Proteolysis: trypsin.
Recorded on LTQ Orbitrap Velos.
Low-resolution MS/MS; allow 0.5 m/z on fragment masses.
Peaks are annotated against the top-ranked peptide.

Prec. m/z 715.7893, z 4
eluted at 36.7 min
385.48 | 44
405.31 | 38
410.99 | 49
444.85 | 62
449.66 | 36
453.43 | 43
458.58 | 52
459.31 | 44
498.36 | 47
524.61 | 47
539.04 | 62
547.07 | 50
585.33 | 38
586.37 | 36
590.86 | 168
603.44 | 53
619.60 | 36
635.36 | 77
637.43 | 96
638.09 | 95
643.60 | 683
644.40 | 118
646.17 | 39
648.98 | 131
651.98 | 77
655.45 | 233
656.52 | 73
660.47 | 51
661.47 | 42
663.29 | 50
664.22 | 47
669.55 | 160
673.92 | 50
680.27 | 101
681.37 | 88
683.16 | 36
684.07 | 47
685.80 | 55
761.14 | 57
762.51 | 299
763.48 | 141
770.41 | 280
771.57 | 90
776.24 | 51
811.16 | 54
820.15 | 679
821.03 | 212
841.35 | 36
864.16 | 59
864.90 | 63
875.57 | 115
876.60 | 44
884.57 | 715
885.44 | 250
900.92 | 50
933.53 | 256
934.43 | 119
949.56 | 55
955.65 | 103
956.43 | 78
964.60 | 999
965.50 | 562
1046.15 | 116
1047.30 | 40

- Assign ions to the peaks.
  498.36 [y3], 635.36 [y4], 949.56 [y7], 590.86 [y9++], 655.45 [y10++], 762.51 [y12++], 820.15 [y13++], 884.57 [y14++], 964.60 [y15++], 643.60 [y15+++], 1046.15 [y16++], 585.33 [b5], 770.41 [b7], 933.53 [b8], 669.55 [b11++], 875.57 [y14-H2O++], 771.57 [b7 iso1], 934.43 [b8 iso1]

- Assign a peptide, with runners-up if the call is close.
  ALREDNAYC(+57.02)EDVDEC(+57.02)AEGQHYC(+57.02)R
Assignment confidence: 99%

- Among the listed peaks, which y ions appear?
  y3, y4, y7, y9, y10, y12, y13, y14, y15 and y16.

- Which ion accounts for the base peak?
  The signal at m/z 964.60 corresponds to y15++, namely the last 15 residues (CEDVDECAEGQHYCR), charge 2+.

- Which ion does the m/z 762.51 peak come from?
  The signal at m/z 762.51 is annotated y12++: the last 12 residues (VDECAEGQHYCR), charge 2+.